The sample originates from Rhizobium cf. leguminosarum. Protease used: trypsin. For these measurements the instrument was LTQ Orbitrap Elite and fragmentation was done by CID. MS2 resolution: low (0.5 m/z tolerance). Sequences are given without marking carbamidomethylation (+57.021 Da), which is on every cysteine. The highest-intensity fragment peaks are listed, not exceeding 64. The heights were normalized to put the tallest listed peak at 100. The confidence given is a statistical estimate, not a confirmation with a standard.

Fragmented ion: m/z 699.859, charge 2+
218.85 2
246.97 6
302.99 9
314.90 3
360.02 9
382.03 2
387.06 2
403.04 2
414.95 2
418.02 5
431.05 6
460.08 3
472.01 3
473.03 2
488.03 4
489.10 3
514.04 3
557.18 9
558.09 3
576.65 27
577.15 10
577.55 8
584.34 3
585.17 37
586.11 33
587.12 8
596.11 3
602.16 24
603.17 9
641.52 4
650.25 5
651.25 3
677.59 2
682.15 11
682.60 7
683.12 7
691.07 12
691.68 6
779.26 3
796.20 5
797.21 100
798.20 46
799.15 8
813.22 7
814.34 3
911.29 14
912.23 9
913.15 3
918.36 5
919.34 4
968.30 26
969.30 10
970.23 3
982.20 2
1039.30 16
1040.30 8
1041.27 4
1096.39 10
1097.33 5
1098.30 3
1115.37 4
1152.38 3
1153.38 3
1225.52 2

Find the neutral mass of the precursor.
Taking the proton mass 1.00728 off the m/z and then multiplying by 2 gives 1397.703 Da.

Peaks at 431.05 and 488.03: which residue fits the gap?
Here the gap is 56.98, a match for glycine (G) with its residue mass of 57.02.

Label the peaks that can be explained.
y2 = 302.99; y3 = 418.02; y4 = 489.10; y7 = 797.21; y8 = 911.29; y9 = 968.30; y10 = 1039.30; y11 = 1152.38; y11(2+) = 576.65; y12(2+) = 650.25; b2 = 246.97; b3 = 360.02; b4 = 431.05; b5 = 488.03; b6 = 602.16; b8 = 813.22; b11 = 1096.39; y4-17 = 472.01; y7-18 = 779.26; b6-17 = 585.17; b8-17 = 796.20; a4 = 403.04; a5 = 460.08; b7-17 or y6-18 = 682.15; b6 13C = 603.17; y7 13C = 798.20; b8 13C = 814.34; y8 13C = 912.23; y9 13C = 969.30; y10 13C = 1040.30; b11 13C = 1097.33; y11 13C = 1153.38

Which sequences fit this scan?
VFIAGNPNPADQR, probability 99%

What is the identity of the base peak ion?
m/z 797.21: y7, the last 7 residues (PNPADQR), charge 1+.